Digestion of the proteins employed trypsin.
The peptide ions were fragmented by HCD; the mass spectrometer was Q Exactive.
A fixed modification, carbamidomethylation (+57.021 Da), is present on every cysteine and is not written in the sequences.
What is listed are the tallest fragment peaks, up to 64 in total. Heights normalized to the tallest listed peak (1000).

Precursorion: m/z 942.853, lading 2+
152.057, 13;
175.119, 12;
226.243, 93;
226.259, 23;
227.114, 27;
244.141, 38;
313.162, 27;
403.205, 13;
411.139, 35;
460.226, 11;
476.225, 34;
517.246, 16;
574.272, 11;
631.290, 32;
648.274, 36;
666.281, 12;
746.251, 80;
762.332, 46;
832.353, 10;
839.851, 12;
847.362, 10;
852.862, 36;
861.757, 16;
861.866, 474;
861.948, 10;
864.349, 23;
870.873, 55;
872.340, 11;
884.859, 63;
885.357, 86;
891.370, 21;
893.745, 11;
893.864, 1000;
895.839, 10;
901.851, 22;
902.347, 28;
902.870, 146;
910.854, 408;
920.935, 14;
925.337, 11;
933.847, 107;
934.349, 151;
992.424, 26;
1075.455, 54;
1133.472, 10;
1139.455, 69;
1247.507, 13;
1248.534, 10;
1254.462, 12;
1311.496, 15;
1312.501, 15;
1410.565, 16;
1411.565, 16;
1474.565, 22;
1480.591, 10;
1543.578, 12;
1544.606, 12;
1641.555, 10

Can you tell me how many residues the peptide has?
Residues: 19.

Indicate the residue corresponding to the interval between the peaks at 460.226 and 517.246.
The distance between the peaks is 57.020, which fits the residue mass of glycine (G), 57.021.

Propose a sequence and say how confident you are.
SRS[Phospho]YGDM[Oxidation]TEMGGGGGGGGR
Confidence in the match: 98%

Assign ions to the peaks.
175.119 y1; 227.114 b2-NH3; 244.141 b2; 313.162 b3-H3PO4; 403.205 y5; 411.139 b3; 460.226 y6; 476.225 b4-H3PO4; 517.246 y7; 574.272 y8; 631.290 y9; 648.274 b6-H3PO4; 746.251 b6; 762.332 y10; 891.370 y11; 893.864 p-H3PO4²⁺; 910.854 p-CH4SO²⁺; 933.847 p-H2O²⁺; 934.349 p-NH3²⁺; 992.424 y12; 1075.455 y13-CH4SO; 1139.455 y13; 1247.507 y15-CH4SO; 1311.496 y15; 1312.501 y15 13C; 1410.565 y16-CH4SO; 1411.565 y16-CH4SO 13C; 1474.565 y16; 1543.578 y17-H3PO4; 1641.555 y17

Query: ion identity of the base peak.
m/z 893.864 represents p-H3PO4²⁺, namely the whole peptide after loss of phosphoric acid.

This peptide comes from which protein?
Putative clathrin assembly protein At2g25430 (At2g25430, Q8LF20), residues 219 to 237; number of other genes with the same peptide: 1.